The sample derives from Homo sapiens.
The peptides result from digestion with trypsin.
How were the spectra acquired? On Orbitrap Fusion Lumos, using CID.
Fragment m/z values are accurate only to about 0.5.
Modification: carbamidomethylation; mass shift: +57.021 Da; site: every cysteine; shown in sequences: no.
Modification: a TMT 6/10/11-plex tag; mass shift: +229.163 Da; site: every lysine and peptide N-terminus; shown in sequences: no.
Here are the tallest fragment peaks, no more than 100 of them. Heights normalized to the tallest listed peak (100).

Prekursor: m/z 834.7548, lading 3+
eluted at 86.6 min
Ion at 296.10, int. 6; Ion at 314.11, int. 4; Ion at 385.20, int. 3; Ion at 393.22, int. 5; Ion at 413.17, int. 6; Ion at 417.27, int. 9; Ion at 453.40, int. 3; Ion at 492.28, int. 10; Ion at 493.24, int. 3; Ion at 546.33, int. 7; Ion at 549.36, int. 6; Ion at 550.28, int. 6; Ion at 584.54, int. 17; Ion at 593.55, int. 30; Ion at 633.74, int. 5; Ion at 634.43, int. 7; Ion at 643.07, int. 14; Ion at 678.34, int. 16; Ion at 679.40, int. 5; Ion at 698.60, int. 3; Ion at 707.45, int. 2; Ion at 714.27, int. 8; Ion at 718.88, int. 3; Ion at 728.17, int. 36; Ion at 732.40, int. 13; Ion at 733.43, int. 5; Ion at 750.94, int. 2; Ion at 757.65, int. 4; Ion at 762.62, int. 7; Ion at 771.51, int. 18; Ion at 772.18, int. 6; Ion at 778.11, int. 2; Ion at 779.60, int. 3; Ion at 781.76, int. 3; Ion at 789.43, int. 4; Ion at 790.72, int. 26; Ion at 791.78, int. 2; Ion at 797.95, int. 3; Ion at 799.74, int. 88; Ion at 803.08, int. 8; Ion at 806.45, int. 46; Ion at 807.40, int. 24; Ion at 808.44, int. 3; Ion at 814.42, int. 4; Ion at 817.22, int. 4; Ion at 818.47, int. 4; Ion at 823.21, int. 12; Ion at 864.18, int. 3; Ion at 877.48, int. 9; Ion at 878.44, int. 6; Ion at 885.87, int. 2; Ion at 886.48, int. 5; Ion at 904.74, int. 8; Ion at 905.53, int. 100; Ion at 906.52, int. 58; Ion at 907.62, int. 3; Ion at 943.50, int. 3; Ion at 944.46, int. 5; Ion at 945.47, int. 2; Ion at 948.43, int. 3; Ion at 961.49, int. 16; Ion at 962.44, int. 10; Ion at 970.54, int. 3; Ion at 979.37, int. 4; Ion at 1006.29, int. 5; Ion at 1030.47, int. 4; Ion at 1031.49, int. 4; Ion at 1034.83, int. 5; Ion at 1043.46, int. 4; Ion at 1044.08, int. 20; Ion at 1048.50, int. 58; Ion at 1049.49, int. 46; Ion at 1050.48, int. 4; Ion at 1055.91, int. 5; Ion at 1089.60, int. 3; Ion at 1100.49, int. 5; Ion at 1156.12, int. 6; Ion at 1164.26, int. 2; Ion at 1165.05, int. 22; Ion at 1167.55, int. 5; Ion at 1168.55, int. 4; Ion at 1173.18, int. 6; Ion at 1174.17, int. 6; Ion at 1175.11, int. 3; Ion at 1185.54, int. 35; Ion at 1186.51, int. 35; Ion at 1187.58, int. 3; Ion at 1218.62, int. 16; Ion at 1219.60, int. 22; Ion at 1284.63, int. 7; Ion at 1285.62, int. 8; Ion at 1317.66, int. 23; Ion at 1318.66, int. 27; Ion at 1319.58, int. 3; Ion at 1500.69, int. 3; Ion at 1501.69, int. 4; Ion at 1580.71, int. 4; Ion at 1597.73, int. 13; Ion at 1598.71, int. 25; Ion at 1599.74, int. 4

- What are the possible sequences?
  YVGEQVPSEVHSQTWELER
Confidence in the match: 0.99
Also possible: n/a

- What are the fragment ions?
  y3 at 417.27; y4 at 546.33; y5 at 732.40; y7 at 961.49; y8 at 1048.50; y9 at 1185.54; y9++ at 593.55; y10 at 1284.63; y10++ at 643.07; y11++ at 707.45; y12 at 1500.69; y12++ at 750.94; y13 at 1597.73; y13++ at 799.74; b1 at 393.22; b2 at 492.28; b3 at 549.36; b4 at 678.34; b5 at 806.45; b6 at 905.53; b8 at 1089.60; b9 at 1218.62; b10 at 1317.66; b11++ at 728.17; b12++ at 771.51; b16++ at 1043.46; b18++ at 1165.05; y7-H2O at 943.50; y7-NH3 at 944.46; y8-H2O at 1030.47; y8-NH3 at 1031.49; y9-H2O at 1167.55; y9-H2O++ at 584.54; b5-NH3 at 789.43; y13-H2O++ or y13-NH3++ at 790.72; b2 13C at 493.24; b4 13C at 679.40; y5 13C at 733.43; b5 13C at 807.40; b6 13C at 906.52; y7-NH3 13C at 945.47; y7 13C at 962.44; y8 13C at 1049.49

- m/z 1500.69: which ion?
  Peak at m/z 1500.69, assigned y12: the last 12 residues (SEVHSQTWELER), charge 1+.

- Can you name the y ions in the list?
  y3, y4, y5, y7, y8, y9, y10, y11, y12 and y13.